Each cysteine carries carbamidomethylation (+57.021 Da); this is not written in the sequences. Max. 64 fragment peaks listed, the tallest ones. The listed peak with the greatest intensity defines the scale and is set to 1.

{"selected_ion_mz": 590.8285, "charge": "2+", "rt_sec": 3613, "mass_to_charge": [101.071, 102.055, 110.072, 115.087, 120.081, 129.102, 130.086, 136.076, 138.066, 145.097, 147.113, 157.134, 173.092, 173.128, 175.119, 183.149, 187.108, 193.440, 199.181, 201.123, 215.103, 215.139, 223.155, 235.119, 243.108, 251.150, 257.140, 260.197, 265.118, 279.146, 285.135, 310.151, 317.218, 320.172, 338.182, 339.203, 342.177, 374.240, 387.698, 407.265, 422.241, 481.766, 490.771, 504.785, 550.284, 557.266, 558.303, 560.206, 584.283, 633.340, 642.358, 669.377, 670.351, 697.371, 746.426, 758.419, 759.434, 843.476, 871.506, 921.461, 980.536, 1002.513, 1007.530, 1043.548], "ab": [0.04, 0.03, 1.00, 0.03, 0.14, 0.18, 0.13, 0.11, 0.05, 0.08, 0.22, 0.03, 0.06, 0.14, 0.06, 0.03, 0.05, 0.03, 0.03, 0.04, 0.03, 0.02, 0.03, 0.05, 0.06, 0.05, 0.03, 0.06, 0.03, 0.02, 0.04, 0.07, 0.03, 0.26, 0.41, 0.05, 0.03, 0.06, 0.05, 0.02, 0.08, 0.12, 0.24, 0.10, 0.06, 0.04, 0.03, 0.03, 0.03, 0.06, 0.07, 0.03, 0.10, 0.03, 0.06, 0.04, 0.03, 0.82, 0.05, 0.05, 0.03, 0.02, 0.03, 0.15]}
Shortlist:
#1 SLHPLQMGGLK [confident]
Chemical formula: C52H89N15O14S | Calculated mass: 1179.6434 Da | Mass error: -0.8 ppm | Intensity explained: 66% | Source protein: Very large A-kinase anchor protein (CRYBG3, Q68DQ2) | Precursor neutral mass: 1179.642 Da | Order not fixed by the main ion series: S1-L2, Q6-M7
Interpreted peaks: 101.071: imm. Q, 110.072: imm. H, 129.102: y1-H2O, 130.086: y1-NH3, 147.113: y1, 173.128: a2, 201.123: b2, 223.155: int LH-CO, 235.119: int HP, 251.150: int LH, 260.197: y2, 317.218: y3, 320.172: b3-H2O, 338.182: b3, 339.203: int PLQ, 374.240: y4, 422.241: y8++, 490.771: y9++, 584.283: int PLQMGG, 633.340: y6, 746.426: y7, 843.476: y8, 921.461: b9, 980.536: y9

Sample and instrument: The material is from Homo sapiens. The sample: material: saliva; clinical group: healthy; fraction: 6. Protein digestion was performed with trypsin. Fragmentation was carried out by HCD.